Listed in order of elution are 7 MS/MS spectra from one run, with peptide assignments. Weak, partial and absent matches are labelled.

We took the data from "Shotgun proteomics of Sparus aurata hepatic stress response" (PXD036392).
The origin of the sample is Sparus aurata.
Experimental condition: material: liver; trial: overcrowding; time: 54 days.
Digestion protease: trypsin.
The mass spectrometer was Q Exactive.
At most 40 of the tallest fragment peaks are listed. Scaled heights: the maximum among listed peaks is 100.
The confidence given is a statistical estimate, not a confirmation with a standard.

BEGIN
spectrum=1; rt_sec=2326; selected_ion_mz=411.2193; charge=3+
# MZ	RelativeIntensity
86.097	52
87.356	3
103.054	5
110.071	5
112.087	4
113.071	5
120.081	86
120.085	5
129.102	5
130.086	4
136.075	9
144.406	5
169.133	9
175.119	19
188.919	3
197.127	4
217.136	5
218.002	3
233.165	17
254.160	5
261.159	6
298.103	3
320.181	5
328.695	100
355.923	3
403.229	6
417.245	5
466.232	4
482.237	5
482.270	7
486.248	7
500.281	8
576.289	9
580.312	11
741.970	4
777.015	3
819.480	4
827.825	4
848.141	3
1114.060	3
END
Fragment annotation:
| m/z | ion |
|---|---|
| 175.119 | y1 +R |
| 403.229 | y3 +VE |
| 328.695 | y5^2+ +PR |
| 486.248 | y8^2+ +EAD |
| 261.159 | b2 +FL |
| 320.181 | y5-NH3^2+ |
| 233.165 | a2 |
| 254.160 | PR internal |
| 482.270 | PRVE internal |
| 86.097 | imm. L/I |
| 112.087 | imm. R-NH3 |
| 120.081 | imm. F |
Candidate: FLEADPRVER
Certainty: 0.90
Modified residues: none | Molecular formula: C54H86N16O17 | Neutral mass: 1230.636 Da | Order not fixed by the main ion series: F1-L2, E3-D5, P6-R7, V8-E9

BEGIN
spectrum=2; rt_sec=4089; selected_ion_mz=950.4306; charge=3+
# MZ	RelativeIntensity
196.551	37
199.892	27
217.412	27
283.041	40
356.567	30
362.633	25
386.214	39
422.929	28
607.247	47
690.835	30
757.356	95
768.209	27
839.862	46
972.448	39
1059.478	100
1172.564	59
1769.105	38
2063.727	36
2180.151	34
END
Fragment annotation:
| m/z | ion |
|---|---|
| 757.356 | y8 |
| 972.448 | y10 +SQ |
| 1059.478 | y11 +S |
| 1172.564 | y12 +L |
| 690.835 | y14^2+ +AH |
| 607.247 | b5 |
Candidate: GRYDDDSSFAQLNAHLSSQPGGADANR
Certainty: 0.60
Neutral mass: 2848.270 Da

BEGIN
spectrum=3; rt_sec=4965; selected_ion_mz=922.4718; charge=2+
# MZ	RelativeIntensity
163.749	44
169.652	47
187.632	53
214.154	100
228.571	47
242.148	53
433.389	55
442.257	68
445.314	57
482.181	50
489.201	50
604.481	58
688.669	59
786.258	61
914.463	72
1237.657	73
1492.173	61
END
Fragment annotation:
| m/z | ion |
|---|---|
| 445.314 | y4 |
| 1237.657 | y13 |
| 242.148 | b2 +QI |
| 214.154 | a2 |
Candidate: QIMSFGSGYGGNSLLGKK
Certainty: 0.60
Neutral mass: 1842.929 Da

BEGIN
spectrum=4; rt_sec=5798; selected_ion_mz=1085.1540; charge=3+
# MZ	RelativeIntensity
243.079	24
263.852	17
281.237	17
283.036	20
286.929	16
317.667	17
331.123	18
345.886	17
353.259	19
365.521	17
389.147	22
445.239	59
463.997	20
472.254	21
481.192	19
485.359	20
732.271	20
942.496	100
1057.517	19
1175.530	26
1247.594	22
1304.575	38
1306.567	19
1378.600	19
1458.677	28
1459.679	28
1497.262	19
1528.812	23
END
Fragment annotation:
| m/z | ion |
|---|---|
| 445.239 | y4 |
| 942.496 | y9 |
| 1057.517 | y10 +D |
| 1458.677 | y14 |
| 389.147 | b3 +QME |
| 243.079 | b2-NH3 |
| 1459.679 | y14 isotope |
Candidate: QMEGSSFQFALYGEGYSEGQDPSQGKPNSK
Certainty: 0.60
Neutral mass: 3252.440 Da

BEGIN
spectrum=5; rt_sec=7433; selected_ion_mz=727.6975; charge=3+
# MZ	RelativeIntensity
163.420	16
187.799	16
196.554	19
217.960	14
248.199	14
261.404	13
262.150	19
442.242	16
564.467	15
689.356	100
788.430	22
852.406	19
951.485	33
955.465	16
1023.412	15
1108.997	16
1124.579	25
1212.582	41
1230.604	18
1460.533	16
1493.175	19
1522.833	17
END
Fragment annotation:
| m/z | ion |
|---|---|
| 262.150 | y2 +SR |
| 689.356 | y6 |
| 788.430 | y7 +V |
| 951.485 | y8 +Y |
| 1230.604 | b11 |
| 1212.582 | b11-H2O |
Candidate: DTEEIRNTVATYVGELQSR
Certainty: 0.60
Neutral mass: 2180.071 Da

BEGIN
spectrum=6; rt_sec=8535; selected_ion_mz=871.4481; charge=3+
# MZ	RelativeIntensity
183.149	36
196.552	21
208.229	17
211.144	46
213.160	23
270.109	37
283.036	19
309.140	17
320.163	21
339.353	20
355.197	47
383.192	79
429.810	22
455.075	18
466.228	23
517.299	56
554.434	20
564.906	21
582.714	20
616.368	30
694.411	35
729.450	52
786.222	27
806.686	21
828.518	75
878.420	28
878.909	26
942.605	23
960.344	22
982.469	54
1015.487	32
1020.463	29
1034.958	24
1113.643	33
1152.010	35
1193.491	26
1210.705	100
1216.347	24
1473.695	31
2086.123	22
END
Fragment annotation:
| m/z | ion |
|---|---|
| 517.299 | y4 |
| 616.368 | y5 +V |
| 729.450 | y6 +L |
| 828.518 | y7 +V |
| 1113.643 | y10 +GDI |
| 1210.705 | y11 +P |
| 1020.463 | b10 |
| 270.109 | PGD internal |
| 383.192 | PGVE internal |
Candidate: ITFSGEADQAPGVEPGDIVLVLQEK
Certainty: 0.90
Modified residues: none | Molecular formula: C116H186N28O40 | Neutral mass: 2611.322 Da | Order not fixed by the main ion series: I1-A10, P11-E14, G16-I18, L22-K25

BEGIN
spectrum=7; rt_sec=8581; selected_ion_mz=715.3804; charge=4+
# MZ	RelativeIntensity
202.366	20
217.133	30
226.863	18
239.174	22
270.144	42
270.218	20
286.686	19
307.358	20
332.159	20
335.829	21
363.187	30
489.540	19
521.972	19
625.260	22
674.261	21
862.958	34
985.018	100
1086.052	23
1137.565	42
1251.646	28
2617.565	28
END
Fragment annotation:
| m/z | ion |
|---|---|
| 363.187 | y3 +SEK |
| 862.958 | y15^2+ |
| 985.018 | y17^2+ +PF |
| 1137.565 | y20^2+ +SSM |
| 332.159 | PFS internal |
Candidate: ALVSTISSMPFSEAEAHRLIEILSEK
Certainty: 0.60
Neutral mass: 2857.492 Da